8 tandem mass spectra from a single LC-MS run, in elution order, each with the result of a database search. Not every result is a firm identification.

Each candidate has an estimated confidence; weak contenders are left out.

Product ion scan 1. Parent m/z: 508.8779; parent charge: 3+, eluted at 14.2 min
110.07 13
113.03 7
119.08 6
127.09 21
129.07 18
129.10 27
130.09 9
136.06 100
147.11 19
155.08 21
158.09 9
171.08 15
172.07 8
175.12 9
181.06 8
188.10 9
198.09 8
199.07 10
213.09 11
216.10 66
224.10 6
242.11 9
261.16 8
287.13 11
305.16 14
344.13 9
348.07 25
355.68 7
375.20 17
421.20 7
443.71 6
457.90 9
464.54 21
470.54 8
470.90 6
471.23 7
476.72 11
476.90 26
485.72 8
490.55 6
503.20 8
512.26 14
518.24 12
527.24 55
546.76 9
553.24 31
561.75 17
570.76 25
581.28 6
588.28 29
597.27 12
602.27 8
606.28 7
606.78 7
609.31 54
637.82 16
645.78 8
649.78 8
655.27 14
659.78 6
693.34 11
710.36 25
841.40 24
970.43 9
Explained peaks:
147.11 → y1
261.16 → y2
375.20 → y4
188.10 → y4++
512.26 → y5
609.31 → y6
305.16 → y6++
710.36 → y7
355.68 → y7++
841.40 → y8
421.20 → y8++
970.43 → y9
485.72 → y9++
655.27 → y12++
216.10 → b2
287.13 → b3
129.10 → y1-H2O
130.09 → y1-NH3
476.72 → y9-H2O++
527.24 → y10-H3PO4++
570.76 → y11-H3PO4++
606.28 → y12-H3PO4++
198.09 → b2-H2O
199.07 → b2-NH3
503.20 → precursor-NH3+++
172.07 → int(GN)
110.07 → imm. H
606.78 → y12-H3PO4++ isotope
Call: TNAST[Phospho]EMTPHGGNK [more likely than not]; alternatively TNAS[Phospho]TEMTPHGGNK [less likely]

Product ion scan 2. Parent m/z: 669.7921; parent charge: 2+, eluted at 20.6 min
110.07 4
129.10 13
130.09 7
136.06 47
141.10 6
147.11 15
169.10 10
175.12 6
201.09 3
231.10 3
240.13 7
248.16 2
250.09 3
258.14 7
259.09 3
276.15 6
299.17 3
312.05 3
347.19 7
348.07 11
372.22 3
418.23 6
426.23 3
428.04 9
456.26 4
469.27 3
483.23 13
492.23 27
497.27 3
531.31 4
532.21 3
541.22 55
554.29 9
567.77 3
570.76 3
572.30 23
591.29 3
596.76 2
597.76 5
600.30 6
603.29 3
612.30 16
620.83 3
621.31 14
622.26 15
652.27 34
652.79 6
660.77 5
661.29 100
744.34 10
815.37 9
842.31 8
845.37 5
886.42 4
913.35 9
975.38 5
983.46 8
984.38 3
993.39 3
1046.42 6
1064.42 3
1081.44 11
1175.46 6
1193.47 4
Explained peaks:
175.12 → y1
842.31 → y7
913.35 → y8
984.38 → y9
1081.44 → y10
541.22 → y10++
597.76 → y11++
258.14 → b3
426.23 → b5
497.27 → b6
554.29 → b7
744.34 → y7-H3PO4
815.37 → y8-H3PO4
886.42 → y9-H3PO4
983.46 → y10-H3PO4
1064.42 → y10-NH3
492.23 → y10-H3PO4++
532.21 → y10-H2O++
240.13 → b3-H2O
469.27 → a6
141.10 → int(PA-CO)
169.10 → int(PA)
Call: SGLPAAGS[Phospho]SNNQR [about even]; alternatively SGLPAAGSS[Phospho]NNQR [about even]

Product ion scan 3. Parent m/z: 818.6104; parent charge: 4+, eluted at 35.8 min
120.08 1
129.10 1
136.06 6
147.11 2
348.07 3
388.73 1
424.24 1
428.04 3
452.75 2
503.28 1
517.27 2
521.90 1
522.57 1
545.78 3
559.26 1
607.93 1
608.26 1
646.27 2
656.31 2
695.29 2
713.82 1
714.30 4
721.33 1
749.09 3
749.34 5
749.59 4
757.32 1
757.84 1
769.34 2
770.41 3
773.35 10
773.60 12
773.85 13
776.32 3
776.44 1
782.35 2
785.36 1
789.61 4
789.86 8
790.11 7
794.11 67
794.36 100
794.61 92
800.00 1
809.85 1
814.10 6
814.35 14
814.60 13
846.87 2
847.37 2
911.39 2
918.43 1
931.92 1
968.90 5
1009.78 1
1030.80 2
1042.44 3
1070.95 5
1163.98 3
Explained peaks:
147.11 → y1
918.43 → y8
559.26 → y10++
656.31 → y12++
713.82 → y13++
782.35 → y14++
521.90 → y14+++
846.87 → y15++
911.39 → y16++
607.93 → y16+++
968.90 → y17++
646.27 → y17+++
1042.44 → y18++
695.29 → y18+++
1070.95 → y19++
714.30 → y19+++
757.32 → y20+++
1163.98 → y21++
776.32 → y21+++
800.00 → y22+++
749.09 → y28++++
1030.80 → y29+++
773.35 → y29++++
129.10 → y1-H2O
776.44 → b8-H3PO4
388.73 → b8-H3PO4++
424.24 → b9-H3PO4++
452.75 → b10-H3PO4++
517.27 → b11-H3PO4++
545.78 → b12-H3PO4++
931.92 → b18-H3PO4++
794.11 → precursor-H3PO4++++
814.10 → precursor-H2O++++
814.35 → precursor-NH3++++
120.08 → imm. F
608.26 → y16+++ isotope
749.34 → y28++++ isotope
749.59 → y28++++ 2nd isotope
773.60 → y29++++ isotope
773.85 → y29++++ 2nd isotope
794.36 → precursor-H3PO4++++ isotope
794.61 → precursor-H3PO4++++ 2nd isotope
814.60 → precursor-NH3++++ isotope
847.37 → y15++ isotope
Call: T[Phospho]PARPLSAAGEGFDEEHDGHAQAADRDQDK [highly likely]; alternatively TPARPLS[Phospho]AAGEGFDEEHDGHAQAADRDQDK [less likely]

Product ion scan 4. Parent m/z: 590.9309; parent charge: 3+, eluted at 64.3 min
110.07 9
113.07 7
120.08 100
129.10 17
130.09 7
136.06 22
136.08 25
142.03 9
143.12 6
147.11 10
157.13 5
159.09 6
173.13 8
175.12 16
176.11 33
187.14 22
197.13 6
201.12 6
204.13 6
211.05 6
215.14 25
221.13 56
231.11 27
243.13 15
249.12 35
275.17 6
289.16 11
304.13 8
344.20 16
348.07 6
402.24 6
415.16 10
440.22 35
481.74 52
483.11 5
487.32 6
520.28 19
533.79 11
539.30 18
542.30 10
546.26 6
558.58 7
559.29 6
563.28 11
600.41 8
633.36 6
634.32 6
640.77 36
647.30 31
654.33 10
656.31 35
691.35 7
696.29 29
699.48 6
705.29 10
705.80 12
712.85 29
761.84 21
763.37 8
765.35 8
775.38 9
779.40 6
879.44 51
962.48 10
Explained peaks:
175.12 → y1
289.16 → y2
402.24 → y3
539.30 → y4
654.33 → y5
879.44 → y7
440.22 → y7++
640.77 → y10++
705.29 → y11++
761.84 → y12++
249.12 → b2
962.48 → y8-H3PO4
481.74 → y8-H3PO4++
563.28 → y9-H3PO4++
656.31 → y11-H3PO4++
696.29 → y11-H2O++
712.85 → y12-H3PO4++
763.37 → y13-H3PO4++
231.11 → b2-H2O
344.20 → b3-H2O
221.13 → a2
187.14 → int(TL-CO)
197.13 → int(TL-H2O)
215.14 → int(TL)
243.13 → int(LE)
110.07 → imm. H
120.08 → imm. F
136.08 → imm. Y
705.80 → y11++ isotope
Call: FTLEGYT[Phospho]PQDHLNR [almost certain]

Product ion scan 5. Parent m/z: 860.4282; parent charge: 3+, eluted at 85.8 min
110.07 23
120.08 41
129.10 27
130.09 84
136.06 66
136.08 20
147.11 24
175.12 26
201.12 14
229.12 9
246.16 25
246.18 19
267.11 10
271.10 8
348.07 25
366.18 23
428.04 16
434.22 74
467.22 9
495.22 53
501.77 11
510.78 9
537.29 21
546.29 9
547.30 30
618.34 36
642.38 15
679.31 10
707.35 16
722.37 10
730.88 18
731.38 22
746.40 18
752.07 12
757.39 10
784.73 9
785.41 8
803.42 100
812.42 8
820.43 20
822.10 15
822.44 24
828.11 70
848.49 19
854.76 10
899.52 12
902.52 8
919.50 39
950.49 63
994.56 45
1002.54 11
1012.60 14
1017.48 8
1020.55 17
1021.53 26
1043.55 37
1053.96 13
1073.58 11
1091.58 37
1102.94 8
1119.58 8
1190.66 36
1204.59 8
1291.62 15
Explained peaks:
175.12 → y1
246.16 → y2
434.22 → y4
547.30 → y5
618.34 → y6
746.40 → y7
803.42 → y8
950.49 → y9
1021.53 → y10
229.12 → b2
707.35 → b8
820.43 → b9
919.50 → b10
1020.55 → b11
510.78 → b11++
1091.58 → b12
546.29 → b12++
1190.66 → b13
1204.59 → y12-H3PO4
1291.62 → y13-H3PO4
1002.54 → b11-H2O
501.77 → b11-H2O++
537.29 → b12-H2O++
730.88 → b16-H3PO4++
201.12 → a2
110.07 → imm. H
120.08 → imm. F
731.38 → b16-H3PO4++ isotope
Call: DIGGAHGVLVTAVSNS[Phospho]AFGQAIGMAR [highly likely]

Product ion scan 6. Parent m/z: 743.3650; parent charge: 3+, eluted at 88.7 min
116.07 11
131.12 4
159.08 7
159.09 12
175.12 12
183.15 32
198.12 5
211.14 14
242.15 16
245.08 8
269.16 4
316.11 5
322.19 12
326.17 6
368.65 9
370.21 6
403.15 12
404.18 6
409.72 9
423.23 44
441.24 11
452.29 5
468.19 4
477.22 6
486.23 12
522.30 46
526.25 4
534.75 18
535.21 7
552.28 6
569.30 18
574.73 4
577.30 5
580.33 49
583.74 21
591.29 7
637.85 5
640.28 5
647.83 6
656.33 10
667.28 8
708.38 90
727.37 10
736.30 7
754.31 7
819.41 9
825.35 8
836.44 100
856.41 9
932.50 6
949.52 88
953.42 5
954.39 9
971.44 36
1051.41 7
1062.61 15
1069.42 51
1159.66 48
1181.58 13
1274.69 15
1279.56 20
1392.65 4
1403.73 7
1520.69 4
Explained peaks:
175.12 → y1
322.19 → y2
423.23 → y3
522.30 → y4
708.38 → y5
836.44 → y6
949.52 → y7
1062.61 → y8
1159.66 → y9
580.33 → y9++
1274.69 → y10
637.85 → y10++
1403.73 → y11
468.19 → b4
667.28 → b6
754.31 → b7
825.35 → b8
954.39 → b9
1069.42 → b10
535.21 → b10++
583.74 → b11++
1279.56 → b12
640.28 → b12++
1392.65 → b13
1520.69 → b14
819.41 → y6-NH3
409.72 → y6-H2O++
932.50 → y7-NH3
198.12 → b2-H3PO4
269.16 → b3-H3PO4
370.21 → b4-H3PO4
441.24 → b5-H3PO4
569.30 → b6-H3PO4
656.33 → b7-H3PO4
736.30 → b7-H2O
368.65 → b7-H2O++
727.37 → b8-H3PO4
404.18 → b8-H2O++
856.41 → b9-H3PO4
971.44 → b10-H3PO4
1051.41 → b10-H2O
486.23 → b10-H3PO4++
534.75 → b11-H3PO4++
574.73 → b11-H2O++
1181.58 → b12-H3PO4
591.29 → b12-H3PO4++
647.83 → b13-H3PO4++
159.08 → int(SA)
183.15 → int(PI-CO)
211.14 → int(PI)
242.15 → int(LQ)
245.08 → int(ED)
316.11 → int(AED)
326.17 → int(DPI)
403.15 → int(SAED)
452.29 → int(PILQ)
159.09 → imm. W
Call: S[Phospho]KATAQSAEDPILQWVTFR [almost certain]

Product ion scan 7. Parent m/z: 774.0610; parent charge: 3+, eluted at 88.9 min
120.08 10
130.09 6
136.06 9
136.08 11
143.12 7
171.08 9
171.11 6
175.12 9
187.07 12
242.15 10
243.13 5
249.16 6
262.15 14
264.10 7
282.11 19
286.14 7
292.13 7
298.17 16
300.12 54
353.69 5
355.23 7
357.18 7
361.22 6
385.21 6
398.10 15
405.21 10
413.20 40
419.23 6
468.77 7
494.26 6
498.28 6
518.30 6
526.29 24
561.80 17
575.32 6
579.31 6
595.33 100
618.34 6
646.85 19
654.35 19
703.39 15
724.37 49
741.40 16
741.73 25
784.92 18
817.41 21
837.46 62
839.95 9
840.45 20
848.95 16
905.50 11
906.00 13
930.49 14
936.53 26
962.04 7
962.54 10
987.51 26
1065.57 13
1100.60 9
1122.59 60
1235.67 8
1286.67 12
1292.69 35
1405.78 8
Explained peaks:
175.12 → y1
262.15 → y2
361.22 → y3
595.33 → y5
298.17 → y5++
724.37 → y6
837.46 → y7
419.23 → y7++
936.53 → y8
468.77 → y8++
1065.57 → y9
1122.59 → y10
561.80 → y10++
1235.67 → y11
618.34 → y11++
1292.69 → y12
646.85 → y12++
1405.78 → y13
703.39 → y13++
784.92 → y14++
848.95 → y15++
905.50 → y16++
962.04 → y17++
398.10 → b3
353.69 → y6-H2O++
839.95 → y15-H2O++
840.45 → y15-NH3++
171.08 → b2-H3PO4
300.12 → b3-H3PO4
413.20 → b4-H3PO4
526.29 → b5-H3PO4
654.35 → b6-H3PO4
817.41 → b7-H3PO4
930.49 → b8-H3PO4
987.51 → b9-H3PO4
1100.60 → b10-H3PO4
1286.67 → b12-H3PO4
741.40 → precursor-H3PO4+++
143.12 → int(IG-CO)
171.11 → int(IG)
187.07 → int(GE)
242.15 → int(LQ)
243.13 → int(EL)
286.14 → int(GEV)
292.13 → int(QY)
355.23 → int(LLQ)
357.18 → int(GIGE)
405.21 → int(LQY)
518.30 → int(LLQY)
136.08 → imm. Y
741.73 → precursor-H3PO4+++ isotope
906.00 → y16++ isotope
962.54 → y17++ isotope
Call: T[Phospho]SELLQYIGIGEVLEPHVSR [more likely than not]; alternatively TS[Phospho]ELLQYIGIGEVLEPHVSR [less likely]

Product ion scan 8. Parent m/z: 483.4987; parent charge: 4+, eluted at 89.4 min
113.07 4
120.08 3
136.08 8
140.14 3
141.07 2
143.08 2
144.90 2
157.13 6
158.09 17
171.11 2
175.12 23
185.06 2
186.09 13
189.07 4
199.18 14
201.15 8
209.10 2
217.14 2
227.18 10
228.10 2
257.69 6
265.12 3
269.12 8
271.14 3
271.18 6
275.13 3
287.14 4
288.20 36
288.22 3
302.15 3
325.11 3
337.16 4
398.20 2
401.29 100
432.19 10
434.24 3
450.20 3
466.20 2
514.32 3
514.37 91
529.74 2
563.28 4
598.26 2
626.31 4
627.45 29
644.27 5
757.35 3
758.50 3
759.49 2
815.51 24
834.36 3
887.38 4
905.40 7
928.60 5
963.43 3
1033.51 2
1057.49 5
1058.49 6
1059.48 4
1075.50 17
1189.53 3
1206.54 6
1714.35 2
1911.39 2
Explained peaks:
175.12 → y1
288.20 → y2
401.29 → y3
201.15 → y3++
514.37 → y4
257.69 → y4++
627.45 → y5
758.50 → y6
815.51 → y7
928.60 → y8
186.09 → b2
287.14 → b3
450.20 → b4
563.28 → b5
271.18 → y2-NH3
269.12 → b3-H2O
432.19 → b4-H2O
834.36 → b8-H3PO4
905.40 → b9-H3PO4
1075.50 → b11-H3PO4
1206.54 → b12-H3PO4
158.09 → a2
171.11 → int(LG)
189.07 → int(GM)
199.18 → int(LL-CO)
227.18 → int(LL)
265.12 → int(TY)
302.15 → int(LGM)
136.08 → imm. Y
Call: NATYLDS[Phospho]SALGMLLLLR [more likely than not]; alternatively NATYLDSS[Phospho]ALGMLLLLR [less likely]

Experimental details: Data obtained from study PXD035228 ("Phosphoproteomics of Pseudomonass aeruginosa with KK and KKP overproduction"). Sample origin: Pseudomonas aeruginosa PAO1. LB cultures with L-arabinose induction; urea lysis, trypsin digestion, reduction/alkylation, phosphopeptide enrichment; nano-LC (EASY-nLC 1000, 15 cm C18) with data-dependent MS/MS on Q Exactive Plus/HF; MaxQuant search. Digest: trypsin. Setup: Q Exactive HF, HCD.